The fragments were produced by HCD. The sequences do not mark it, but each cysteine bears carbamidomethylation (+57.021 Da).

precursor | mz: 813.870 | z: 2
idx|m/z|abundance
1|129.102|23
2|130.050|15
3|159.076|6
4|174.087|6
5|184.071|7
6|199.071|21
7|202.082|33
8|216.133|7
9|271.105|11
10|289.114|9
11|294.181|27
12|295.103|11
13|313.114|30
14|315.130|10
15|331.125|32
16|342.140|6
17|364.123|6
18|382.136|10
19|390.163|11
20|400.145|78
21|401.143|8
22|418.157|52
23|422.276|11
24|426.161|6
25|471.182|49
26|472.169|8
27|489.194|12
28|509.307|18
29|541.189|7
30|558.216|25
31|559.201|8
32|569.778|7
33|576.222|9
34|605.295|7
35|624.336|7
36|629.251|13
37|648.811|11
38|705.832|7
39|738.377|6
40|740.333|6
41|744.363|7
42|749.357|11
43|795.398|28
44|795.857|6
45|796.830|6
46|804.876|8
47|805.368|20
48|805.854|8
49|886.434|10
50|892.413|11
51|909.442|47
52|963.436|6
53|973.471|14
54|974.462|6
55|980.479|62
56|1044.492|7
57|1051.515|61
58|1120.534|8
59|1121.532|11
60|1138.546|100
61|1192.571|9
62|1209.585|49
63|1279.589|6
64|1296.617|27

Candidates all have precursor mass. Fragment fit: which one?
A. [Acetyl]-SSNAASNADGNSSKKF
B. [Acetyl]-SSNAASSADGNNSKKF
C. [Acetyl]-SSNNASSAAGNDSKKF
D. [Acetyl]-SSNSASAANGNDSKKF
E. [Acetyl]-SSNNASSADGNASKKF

[Acetyl]-SSNSASAANGNDSKKF, candidate D. The b and y ions that match come to 9 for A, 11 for B, 12 for C, 22 for D and 9 for E.

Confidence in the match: very strong, 99%
Peak assignments: 294.181 y2, 422.276 y3, 509.307 y4, 624.336 y5, 738.377 y6, 795.398 y7, 909.442 y8, 980.479 y9, 1051.515 y10, 1138.546 y11, 569.778 y11^2+, 1209.585 y12, 605.295 y12^2+, 1296.617 y13, 648.811 y13^2+, 705.832 y14^2+, 749.357 y15^2+, 130.050 b1, 331.125 b3, 418.157 b4, 489.194 b5, 576.222 b6, 892.413 y8-NH3, 1120.534 y11-H2O, 1279.589 y13-NH3, 199.071 b2-H2O, 313.114 b3-H2O, 400.145 b4-H2O, 471.182 b5-H2O, 472.169 b5-NH3, 558.216 b6-H2O, 559.201 b6-NH3, 629.251 b7-H2O, 390.163 a4, 159.076 int SA, 174.087 int SN-CO, 184.071 int SN-H2O, 202.082 int SN, 216.133 int SK, 271.105 int SNS-H2O, 289.114 int SNS, 401.143 int NGND, 1121.532 y11-H2O isotope